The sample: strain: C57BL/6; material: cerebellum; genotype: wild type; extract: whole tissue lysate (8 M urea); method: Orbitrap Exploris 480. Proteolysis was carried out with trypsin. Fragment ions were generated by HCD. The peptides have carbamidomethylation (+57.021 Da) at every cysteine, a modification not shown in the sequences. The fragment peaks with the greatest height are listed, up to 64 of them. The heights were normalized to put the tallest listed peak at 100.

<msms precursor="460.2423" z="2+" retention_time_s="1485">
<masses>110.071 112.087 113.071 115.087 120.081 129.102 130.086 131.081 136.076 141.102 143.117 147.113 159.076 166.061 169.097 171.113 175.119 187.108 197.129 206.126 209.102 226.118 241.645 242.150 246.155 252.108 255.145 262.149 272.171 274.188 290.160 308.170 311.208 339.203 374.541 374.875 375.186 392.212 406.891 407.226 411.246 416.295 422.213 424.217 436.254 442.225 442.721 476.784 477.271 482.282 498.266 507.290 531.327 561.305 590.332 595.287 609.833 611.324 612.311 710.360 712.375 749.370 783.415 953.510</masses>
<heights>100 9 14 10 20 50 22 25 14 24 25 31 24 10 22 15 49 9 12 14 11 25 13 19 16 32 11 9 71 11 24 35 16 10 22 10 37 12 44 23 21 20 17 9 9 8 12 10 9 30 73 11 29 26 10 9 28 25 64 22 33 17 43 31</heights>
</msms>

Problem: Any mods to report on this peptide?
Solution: Negative.

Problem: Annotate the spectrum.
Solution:
- 175.119: y1 +R
- 272.171: y2 +P
- 498.266: y4 +PE
- 612.311: y5 +N
- 749.370: y6 +H
- 375.186: y6++
- 171.113: b2 +GL
- 308.170: b3 +H
- 422.213: b4 +N
- 255.145: y2-NH3
- 595.287: y5-NH3
- 290.160: b3-H2O
- 143.117: a2
- 110.071: Imm-H
- 112.087: Imm-R-NH3

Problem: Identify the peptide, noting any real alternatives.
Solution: GLHNPEPR
Confidence in the match: near certain

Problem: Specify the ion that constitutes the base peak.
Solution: mz=110.071; ion=Imm-H; description=the immonium ion of histidine

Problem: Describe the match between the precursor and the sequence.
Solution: A theoretical m/z of 460.2409 puts the error at +3.1 ppm.